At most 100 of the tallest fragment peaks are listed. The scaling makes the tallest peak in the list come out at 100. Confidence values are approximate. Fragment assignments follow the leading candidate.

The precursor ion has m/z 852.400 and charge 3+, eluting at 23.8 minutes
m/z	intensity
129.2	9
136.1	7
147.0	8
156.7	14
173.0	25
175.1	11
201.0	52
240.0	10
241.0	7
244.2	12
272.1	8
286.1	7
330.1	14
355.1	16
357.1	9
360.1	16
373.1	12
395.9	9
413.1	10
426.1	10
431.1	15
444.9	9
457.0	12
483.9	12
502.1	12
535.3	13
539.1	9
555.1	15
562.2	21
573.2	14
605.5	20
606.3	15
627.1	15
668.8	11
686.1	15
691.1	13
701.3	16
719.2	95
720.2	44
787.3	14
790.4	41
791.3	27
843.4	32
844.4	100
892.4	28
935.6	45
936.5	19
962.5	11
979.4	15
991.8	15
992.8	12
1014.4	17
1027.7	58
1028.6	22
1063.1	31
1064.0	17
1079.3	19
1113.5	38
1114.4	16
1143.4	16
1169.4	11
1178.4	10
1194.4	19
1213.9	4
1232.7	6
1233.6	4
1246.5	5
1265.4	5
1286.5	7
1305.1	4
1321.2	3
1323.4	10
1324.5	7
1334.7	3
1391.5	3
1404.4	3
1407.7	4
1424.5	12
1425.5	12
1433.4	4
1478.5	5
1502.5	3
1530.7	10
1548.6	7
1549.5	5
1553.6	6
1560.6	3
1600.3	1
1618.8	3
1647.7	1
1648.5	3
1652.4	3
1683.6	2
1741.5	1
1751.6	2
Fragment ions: 719.2 is y7, 1027.7 is y20^2, 201.0 is b2, 935.6 is y18^2, 720.2 is y7+i, 790.4 is y8, 1113.5 is y22^2, 1063.1 is y21^2, 892.4 is y17^2, 791.3 is y8+i, 173.0 is a2, 1194.4 is y12, 1079.3 is y11, 360.1 is y7^2, 701.3 is y7-18, 991.8 is y19^2, 686.1 is b7, 431.1 is b4, 573.2 is b6, 330.1 is b3, 535.3 is y5, 502.1 is b5, 1425.5 is y14+i, 1424.5 is y14, 413.1 is b4-18, 1323.4 is y13, 1178.4 is y23^2, 395.9 is y8^2, 147.0 is y1, 1324.5 is y13+i, 1560.6 is b15-17, 1647.7 is b16-17
Possible peptides:
1) AEETAALSTEKTEDTSTAPSTSAEK, near certain, 99%
PTMs: none | Matched intensity: 52% | Cleavages seen: 15 of 24 | Order not fixed by the main ion series: A1-E2, T9-K11, T15-T17, P19-S20, T21-E24

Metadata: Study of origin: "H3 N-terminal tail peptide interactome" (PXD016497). The material is from Xenopus laevis. Conditions of this sample: material: egg extract; extract: biotinylated H3.3 N-terminal tail peptide pull-down, streptavidin beads. Cleavage enzyme: trypsin. The instrument in this experiment was Orbitrap Fusion; ions were fragmented by HCD. Fragments were measured at unit resolution, so match them within 0.5 m/z.